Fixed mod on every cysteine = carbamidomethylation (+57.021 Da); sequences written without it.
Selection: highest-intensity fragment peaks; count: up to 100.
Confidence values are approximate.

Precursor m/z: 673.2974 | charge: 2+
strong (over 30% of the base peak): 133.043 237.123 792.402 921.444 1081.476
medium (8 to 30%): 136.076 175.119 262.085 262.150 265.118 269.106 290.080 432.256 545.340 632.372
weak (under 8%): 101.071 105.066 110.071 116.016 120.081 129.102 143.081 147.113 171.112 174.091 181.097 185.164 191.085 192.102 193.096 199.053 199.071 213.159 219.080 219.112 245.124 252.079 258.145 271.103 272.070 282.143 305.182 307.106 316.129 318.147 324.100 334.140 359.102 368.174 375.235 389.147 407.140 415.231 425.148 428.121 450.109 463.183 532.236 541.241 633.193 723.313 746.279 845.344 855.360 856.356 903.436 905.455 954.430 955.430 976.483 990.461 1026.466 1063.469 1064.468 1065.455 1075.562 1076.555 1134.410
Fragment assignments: imm. C(cam) 133.043 | imm. Y 136.076 | LG internal 171.112 | y1+ 175.119 | a2+ 237.123 | y2-NH3+ 245.124 | SLG internal 258.145 | CE-CO internal 262.085 | y2+ 262.150 | b2+ 265.118 | CE-H2O internal 272.070 | CE internal 290.080 | YC internal 324.100 | y3+ 375.235 | b3-H2O+ 407.140 | y4-NH3+ 415.231 | b3+ 425.148 | y4+ 432.256 | CEC internal 450.109 | y9-H2O++ 532.236 | y9++ 541.241 | y5+ 545.340 | y6+ 632.372 | y7+ 792.402 | y8-H2O+ 903.436 | y8+ 921.444 | y9-H2O+ 1063.469 | y9+ 1081.476
Sequences that fit:
- TYCECSLGLSR | high
Molecular formula: C54H88N16O20S2
Monoisotopic mass: 1344.5802 Da
Matched intensity: 79%
Backbone bonds with an ion: 9 of 10
From protein: Transmembrane protein 210 (TMEM210, A6NLX4)
Precursor neutral mass: 1344.580 Da
Order taken from the database: T1-Y2

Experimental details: The sample under study is from Homo sapiens. Conditions of this sample: material: ejaculated spermatozoa. The method of fragmentation was HCD.